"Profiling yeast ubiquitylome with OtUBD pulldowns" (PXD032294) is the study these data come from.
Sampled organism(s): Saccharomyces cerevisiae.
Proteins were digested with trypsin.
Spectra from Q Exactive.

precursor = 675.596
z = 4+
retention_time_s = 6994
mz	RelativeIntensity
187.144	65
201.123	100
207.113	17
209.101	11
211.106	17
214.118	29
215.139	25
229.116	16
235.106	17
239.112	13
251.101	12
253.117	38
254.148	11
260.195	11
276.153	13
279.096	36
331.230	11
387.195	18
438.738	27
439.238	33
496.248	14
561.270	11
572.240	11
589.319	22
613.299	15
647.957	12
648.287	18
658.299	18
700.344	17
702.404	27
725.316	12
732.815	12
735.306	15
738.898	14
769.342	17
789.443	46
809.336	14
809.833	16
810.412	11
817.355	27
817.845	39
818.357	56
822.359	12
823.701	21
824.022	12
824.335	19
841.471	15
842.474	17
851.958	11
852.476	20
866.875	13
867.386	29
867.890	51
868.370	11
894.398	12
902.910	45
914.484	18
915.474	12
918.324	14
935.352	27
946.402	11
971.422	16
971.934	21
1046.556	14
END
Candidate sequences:
  TIIKDLDDPDAEKNDNLSLEEALK: good, 90%
Modified residues: none
Elemental formula: C115H191N29O45
Explained intensity: 16%
Source protein: Sister chromatid cohesion protein PDS5 (PDS5, Q04264)
Taxon: Saccharomyces cerevisiae
Measured neutral mass: 2698.355 Da
Order not shown by the fragments: T1-I2, I3-D8, P9-L17, L23-K24
Explained peaks:
ion	m/z
a2+	187.144
b2+	215.139
y2+	260.195
y3+	331.230
y5+	589.319
y6+	702.404
y7+	789.443
b8+	914.484